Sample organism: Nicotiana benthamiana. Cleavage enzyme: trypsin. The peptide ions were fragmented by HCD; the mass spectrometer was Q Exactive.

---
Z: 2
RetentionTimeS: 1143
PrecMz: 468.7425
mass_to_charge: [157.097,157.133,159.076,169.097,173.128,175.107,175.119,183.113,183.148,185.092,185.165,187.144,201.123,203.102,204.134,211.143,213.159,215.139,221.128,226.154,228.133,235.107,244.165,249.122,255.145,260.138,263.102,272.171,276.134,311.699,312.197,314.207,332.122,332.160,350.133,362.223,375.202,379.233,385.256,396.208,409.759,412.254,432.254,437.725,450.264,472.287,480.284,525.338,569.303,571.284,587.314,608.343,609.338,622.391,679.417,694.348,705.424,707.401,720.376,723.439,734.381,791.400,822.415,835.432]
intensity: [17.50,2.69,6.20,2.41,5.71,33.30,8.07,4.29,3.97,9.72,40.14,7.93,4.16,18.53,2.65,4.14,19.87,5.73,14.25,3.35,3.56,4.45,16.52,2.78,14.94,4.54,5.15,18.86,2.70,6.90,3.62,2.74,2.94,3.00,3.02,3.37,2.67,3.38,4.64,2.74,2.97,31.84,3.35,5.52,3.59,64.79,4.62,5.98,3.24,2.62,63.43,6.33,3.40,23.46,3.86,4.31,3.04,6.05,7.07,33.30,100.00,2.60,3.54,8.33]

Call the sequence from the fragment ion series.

The precursor appears at m/z 468.7425 with charge 2+; its neutral mass is 935.470 Da.

The y ladder begins at 19.018 (water plus a proton) and is read from the C-terminus:
y1 175.119: +156.101 = R
y2 272.171: +97.052 = P
y3 385.256: +113.085 = L/I
y4 472.287: +87.031 = S
y5 587.314: +115.027 = D
y6 734.381: +147.067 = F
y7 835.432: +101.051 = T
From the end of the y ladder to the whole peptide (MH+): 101.05 = T

Sequence matched: TTFDSIPR (theoretical mass 935.471 Da). These steps cannot tell L from I.

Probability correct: 99%
Assignments: {"175.119": "y1", "272.171": "y2", "385.256": "y3", "472.287": "y4", "587.314": "y5", "734.381": "y6", "835.432": "y7", "203.102": "b2", "255.145": "y2-NH3", "228.133": "y4-NH3^2+", "569.303": "y5-H2O", "185.092": "b2-H2O", "332.160": "b3-H2O", "175.107": "a2", "173.128": "int(SI-CO)", "183.113": "int(SI-H2O)", "183.148": "int(IP-CO)", "201.123": "int(SI)", "211.143": "int(IP)", "221.128": "int(TF-CO)", "235.107": "int(FD-CO)", "249.122": "int(TF)", "263.102": "int(FD)", "332.122": "int(FDS-H2O)", "350.133": "int(FDS)"}